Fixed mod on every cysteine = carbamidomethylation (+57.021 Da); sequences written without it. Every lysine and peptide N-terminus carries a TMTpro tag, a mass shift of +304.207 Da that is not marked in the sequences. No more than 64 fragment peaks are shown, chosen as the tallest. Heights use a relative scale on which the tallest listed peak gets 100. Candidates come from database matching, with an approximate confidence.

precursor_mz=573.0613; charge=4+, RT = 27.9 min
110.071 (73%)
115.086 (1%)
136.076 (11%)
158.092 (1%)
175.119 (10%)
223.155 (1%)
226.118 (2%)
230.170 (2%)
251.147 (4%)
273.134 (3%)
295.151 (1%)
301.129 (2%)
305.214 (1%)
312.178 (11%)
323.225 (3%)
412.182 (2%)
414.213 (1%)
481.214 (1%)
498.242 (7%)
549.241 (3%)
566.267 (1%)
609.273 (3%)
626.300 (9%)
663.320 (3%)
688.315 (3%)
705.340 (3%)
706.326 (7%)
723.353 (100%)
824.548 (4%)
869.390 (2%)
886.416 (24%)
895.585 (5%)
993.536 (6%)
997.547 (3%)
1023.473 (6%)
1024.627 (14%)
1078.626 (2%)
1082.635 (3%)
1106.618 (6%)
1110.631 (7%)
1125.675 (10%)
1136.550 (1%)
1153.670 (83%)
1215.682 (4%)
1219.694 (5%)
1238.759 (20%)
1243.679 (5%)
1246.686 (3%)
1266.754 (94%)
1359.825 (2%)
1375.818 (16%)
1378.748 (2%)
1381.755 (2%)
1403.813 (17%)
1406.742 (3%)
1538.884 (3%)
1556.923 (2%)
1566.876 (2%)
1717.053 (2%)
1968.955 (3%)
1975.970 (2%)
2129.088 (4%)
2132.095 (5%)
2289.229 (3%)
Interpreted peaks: 110.071 imm H, 136.076 imm Y, 158.092 y1-NH3, 175.119 y1, 226.118 internal PQ, 273.134 internal HY-CO, 295.151 y2-NH3, 301.129 internal HY, 305.214 intact tag, 312.178 y2, 412.182 internal PQGE, 414.213 internal LHY, 481.214 y4-NH3, 498.242 y4, 549.241 internal PQGEH, 609.273 y5-NH3, 626.300 y5, 705.340 y6-H2O, 706.326 y6-NH3, 723.353 y6, 824.548 b2, 869.390 y7-NH3, 886.416 y7, 895.585 b3, 1023.473 y8, 1024.627 b4, 1125.675 a5, 1136.550 y9, 1153.670 b5, 1238.759 a6, 1266.754 b6, 1375.818 a7, 1403.813 b7, 1538.884 a8, 1566.876 b8, 2289.229 precursor
Interpretation: SKAEELHYPQGEHR
Conf.: 99%
Elemental formula: C88[13C]14H159N25[15N]4O30; Source protein: Reticulocalbin-2 (Rcn2, Q62703); Position in protein: 26-39; Cleavage: one end was not made by the enzyme

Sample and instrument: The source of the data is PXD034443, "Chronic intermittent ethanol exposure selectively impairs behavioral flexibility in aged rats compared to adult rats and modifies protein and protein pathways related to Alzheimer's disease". The sample under study is from Rattus norvegicus. Experimental condition: material: hippocampus; time: aged (70 weeks old at start); tmt mix: ethanol gavage and water gavage rats; fraction: 22. Proteolytic enzyme: trypsin. Instrument: Q Exactive HF.